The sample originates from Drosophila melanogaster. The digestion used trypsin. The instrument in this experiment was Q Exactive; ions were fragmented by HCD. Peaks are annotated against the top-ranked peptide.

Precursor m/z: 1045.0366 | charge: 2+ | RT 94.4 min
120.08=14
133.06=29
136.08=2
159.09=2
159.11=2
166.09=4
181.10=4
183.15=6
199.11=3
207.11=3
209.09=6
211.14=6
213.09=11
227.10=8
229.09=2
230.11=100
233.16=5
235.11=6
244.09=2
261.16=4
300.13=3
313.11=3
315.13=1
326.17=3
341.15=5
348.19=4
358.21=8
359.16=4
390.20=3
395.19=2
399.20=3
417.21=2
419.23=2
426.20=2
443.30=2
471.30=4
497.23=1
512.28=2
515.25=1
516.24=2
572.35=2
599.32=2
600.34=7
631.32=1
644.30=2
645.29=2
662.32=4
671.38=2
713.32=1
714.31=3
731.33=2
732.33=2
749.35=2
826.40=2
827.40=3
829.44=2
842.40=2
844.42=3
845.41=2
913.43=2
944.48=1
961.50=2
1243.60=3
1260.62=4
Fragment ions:
y1: 133.06
y2: 230.11
y3: 359.16
y7: 829.44
b2: 235.11
b3: 348.19
b4: 419.23
b6: 662.32
b7: 749.35
b9: 961.50
b12: 1260.62
y2-NH3: 213.09
y3-H2O: 341.15
b5-NH3: 516.24
b6-H2O: 644.30
b6-NH3: 645.29
b7-H2O: 731.33
b7-NH3: 732.33
b8-H2O: 844.42
b12-NH3: 1243.60
a2: 207.11
PI-CO internal: 183.15
EP-CO internal: 199.11
EP-H2O internal: 209.09
PI internal: 211.14
EP internal: 227.10
NN internal: 229.09
FL-CO internal: 233.16
NE internal: 244.09
FL internal: 261.16
NNA internal: 300.13
ANE internal: 315.13
PIF internal: 358.21
FIE internal: 390.20
VNNA internal: 399.20
PIFI internal: 471.30
PIFIE internal: 600.34
immonium F: 120.08
Possible identities:
  SFLANESIVNNAPIFIEPN (0.99)
Modified residues: none
Calculated mass: 2088.0528 Da
Mass error: +2.8 ppm
Protein's organism: Drosophila melanogaster
Precursor neutral mass: 2088.059 Da
Peptide ends: one end was not made by the enzyme
Stretches of unproven order: S1-F2, N5-E6, I8-V9, N10-A12, P13-I16